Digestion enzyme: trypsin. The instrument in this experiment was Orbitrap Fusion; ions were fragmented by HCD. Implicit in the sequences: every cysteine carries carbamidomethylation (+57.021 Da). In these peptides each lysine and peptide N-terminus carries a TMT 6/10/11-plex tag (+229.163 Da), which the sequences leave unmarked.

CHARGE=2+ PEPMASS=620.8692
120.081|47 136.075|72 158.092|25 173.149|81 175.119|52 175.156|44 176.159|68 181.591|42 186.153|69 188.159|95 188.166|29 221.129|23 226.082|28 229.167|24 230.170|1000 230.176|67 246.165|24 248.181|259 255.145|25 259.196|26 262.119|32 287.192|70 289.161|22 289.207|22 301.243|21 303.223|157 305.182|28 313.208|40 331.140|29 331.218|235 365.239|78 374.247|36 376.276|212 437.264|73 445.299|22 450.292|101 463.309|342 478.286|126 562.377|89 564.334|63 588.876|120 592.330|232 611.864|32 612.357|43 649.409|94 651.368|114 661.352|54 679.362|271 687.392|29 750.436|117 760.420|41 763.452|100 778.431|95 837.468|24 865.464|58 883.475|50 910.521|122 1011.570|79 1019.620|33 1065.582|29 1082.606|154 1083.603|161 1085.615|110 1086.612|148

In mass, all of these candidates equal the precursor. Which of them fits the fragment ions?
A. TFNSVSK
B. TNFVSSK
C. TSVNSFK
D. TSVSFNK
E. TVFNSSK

Answer: A, TFNSVSK.

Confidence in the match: 99%
Annotation:
120.08 immonium F
230.17 cleaved tag
262.12 FN internal
303.22 a1
331.22 b1
376.28 y1
445.30 y2-H2O
450.29 a2
463.31 y2
478.29 b2
562.38 y3
564.33 a3
592.33 b3
611.86 precursor-H2O++
612.36 precursor-NH3++
649.41 y4
651.37 a4
661.35 b4-H2O
679.36 b4
750.44 a5
760.42 b5-H2O
763.45 y5
778.43 b5
837.47 a6
865.46 b6
910.52 y6